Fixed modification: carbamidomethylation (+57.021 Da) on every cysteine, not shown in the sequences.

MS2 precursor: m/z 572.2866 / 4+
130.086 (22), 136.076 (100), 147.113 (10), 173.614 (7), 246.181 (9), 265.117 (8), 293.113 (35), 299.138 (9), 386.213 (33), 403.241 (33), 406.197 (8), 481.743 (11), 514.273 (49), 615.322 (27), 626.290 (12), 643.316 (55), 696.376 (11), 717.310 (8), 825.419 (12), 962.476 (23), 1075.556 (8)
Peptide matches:
1) RATGQEYYELLHEFMTAVK (prob. 0.99)
Chemical formula: C103H156N26O31S
Calculated monoisotopic mass: 2285.1151 Da
Matched intensity: 88%
Bonds covered: 9 of 18
Residues the ladder does not order: R1-G4, Y7-L10, F14-A17
Fragment ions:
130.086 22 y1-NH3
136.076 100 immonium Y
147.113 10 y1
173.614 7 ?
246.181 9 y2
265.117 8 int(EY-CO)
293.113 35 int(EY)
299.138 9 ?
386.213 33 b4
403.241 33 ?
406.197 8 int(YEL)
481.743 11 y8++
514.273 49 b5
615.322 27 a6
626.290 12 b6-NH3
643.316 55 b6
696.376 11 y6
717.310 8 ?
825.419 12 y7
962.476 23 y8
1075.556 8 y9

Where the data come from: Origin (species): Cajanus cajan. Experimental condition: material: leaf. Proteins were subjected to digestion with trypsin. Spectra were acquired on Q Exactive HF.